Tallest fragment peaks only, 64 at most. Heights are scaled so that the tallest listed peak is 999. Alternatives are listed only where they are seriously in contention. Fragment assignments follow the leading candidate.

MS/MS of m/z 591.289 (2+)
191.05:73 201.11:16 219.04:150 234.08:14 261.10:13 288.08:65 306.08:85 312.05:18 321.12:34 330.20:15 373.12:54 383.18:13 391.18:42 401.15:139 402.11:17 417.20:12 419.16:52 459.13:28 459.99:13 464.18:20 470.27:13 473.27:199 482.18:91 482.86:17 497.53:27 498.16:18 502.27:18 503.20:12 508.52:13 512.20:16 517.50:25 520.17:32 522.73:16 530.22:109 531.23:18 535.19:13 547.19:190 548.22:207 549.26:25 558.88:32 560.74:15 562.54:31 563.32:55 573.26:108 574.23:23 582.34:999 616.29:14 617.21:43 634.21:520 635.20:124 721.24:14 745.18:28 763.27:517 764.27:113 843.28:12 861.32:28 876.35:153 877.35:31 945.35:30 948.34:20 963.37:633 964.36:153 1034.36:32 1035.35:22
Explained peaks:
m/z 234.08: y2 +SK
m/z 321.12: y3 +S
m/z 547.19: y5 +PE
m/z 634.21: y6 +S
m/z 763.27: y7 +E
m/z 876.35: y8 +L
m/z 963.37: y9 +S
m/z 482.18: y9(2+)
m/z 1034.36: y10 +A
m/z 219.04: b2 +FA
m/z 306.08: b3 +S
m/z 419.16: b4 +L
m/z 548.22: b5 +E
m/z 861.32: b8 +SPE
m/z 948.34: b9 +S
m/z 1035.35: b10 +S
m/z 745.18: y7-H2O
m/z 373.12: y7-H2O(2+)
m/z 945.35: y9-H2O
m/z 473.27: y9-H2O(2+)
m/z 288.08: b3-H2O
m/z 401.15: b4-H2O
m/z 191.05: a2
m/z 391.18: a4
m/z 520.17: a5
m/z 530.22: b5-H2O or y5-NH3
m/z 582.34: prec-H2O(2+)
m/z 402.11: b4-H2O M+1
m/z 549.26: b5 M+1
m/z 764.27: y7 M+1
m/z 877.35: y8 M+1
m/z 964.36: y9 M+1
Top hit: FASLESPESSK (confidence 99%)
Mods: none | Elemental formula: C51H80N12O20 | Calculated mass: 1180.5612 Da | Intensity explained: 85% | Specificity: one end was not made by the enzyme | Residues the ladder does not order: P7-E8

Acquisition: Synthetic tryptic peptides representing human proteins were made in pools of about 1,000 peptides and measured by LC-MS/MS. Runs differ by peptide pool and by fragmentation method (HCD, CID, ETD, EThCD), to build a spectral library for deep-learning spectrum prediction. Sample details: run type: standard; material: synthetic tryptic peptide pool. Which instrument and fragmentation? Orbitrap Fusion ETD and CID. Fragment masses are of low resolution, good to about 0.5 m/z. Origin: chemical peptide synthesis.